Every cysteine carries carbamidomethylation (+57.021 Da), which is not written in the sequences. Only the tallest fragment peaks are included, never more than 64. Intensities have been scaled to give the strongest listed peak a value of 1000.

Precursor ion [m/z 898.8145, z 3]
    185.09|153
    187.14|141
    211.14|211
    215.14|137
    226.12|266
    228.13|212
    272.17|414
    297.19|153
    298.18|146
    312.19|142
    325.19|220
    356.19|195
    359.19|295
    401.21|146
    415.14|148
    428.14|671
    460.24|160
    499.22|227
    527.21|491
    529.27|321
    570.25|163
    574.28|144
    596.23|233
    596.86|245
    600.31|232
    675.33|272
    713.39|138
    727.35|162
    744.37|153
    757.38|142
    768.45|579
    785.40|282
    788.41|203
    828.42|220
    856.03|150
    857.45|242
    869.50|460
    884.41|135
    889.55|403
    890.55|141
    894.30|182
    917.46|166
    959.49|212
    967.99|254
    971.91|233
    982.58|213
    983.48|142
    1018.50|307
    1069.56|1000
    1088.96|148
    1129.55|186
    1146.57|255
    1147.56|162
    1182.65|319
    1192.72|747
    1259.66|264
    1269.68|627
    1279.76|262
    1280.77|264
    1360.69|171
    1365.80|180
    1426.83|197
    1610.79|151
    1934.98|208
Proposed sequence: LNQAQDLVEQEFSPLLTPHFVLR
ID confidence: high
Formula: C123H192N32O36
Calculated monoisotopic mass: 2693.4177 Da
Precursor error: +1.5 ppm
Bonds covered: 8 of 22
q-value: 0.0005
Precursor neutral mass: 2693.422 Da
Stretches of unproven order: L1-N2, A4-E11, P14-L15, P18-R23
Annotation:
ion	m/z
b2+	228.13
b3+	356.19
y10++	596.86
y6+	768.45
y7+	869.50
y8+	982.58
y10+	1192.72
y11+	1279.76
y11+ iso1	1280.77
y12+	1426.83

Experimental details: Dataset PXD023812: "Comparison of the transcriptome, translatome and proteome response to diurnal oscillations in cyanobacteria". organism=Synechocystis sp. PCC 6803 substr. GT-I. Experimental condition: strain: PCC 6803 substrain GT-I; material: cells; medium: BG-11; setting: turbidostat photobioreactor, artificial day-night light regime, 7% CO2. The protease used was trypsin. Instrument used: Q Exactive HF. Fragmentation used: HCD.